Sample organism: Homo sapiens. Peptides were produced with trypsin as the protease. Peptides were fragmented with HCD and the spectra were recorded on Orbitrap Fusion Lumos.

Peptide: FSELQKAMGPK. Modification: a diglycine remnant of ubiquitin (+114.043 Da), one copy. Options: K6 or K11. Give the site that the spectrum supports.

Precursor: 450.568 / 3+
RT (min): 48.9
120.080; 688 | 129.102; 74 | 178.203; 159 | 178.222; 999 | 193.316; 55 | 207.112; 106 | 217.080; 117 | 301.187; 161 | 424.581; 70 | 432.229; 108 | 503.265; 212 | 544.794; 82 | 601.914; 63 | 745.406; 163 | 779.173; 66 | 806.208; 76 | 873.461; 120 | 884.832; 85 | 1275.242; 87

Putting the modification on K6 matches y3 at 301.187, y4 at 432.229 and y5 at 503.265; putting it on K11 does not. site: K6 | peptide: FSELQK[GG]AMGPK.

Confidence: near certain, 99%
Interpreted peaks: immonium F 120.08 | y1-H2O 129.10 | a2 207.11 | int. SE 217.08 | y3 301.19 | y4 432.23 | y5 503.27 | y6 745.41 | y7 873.46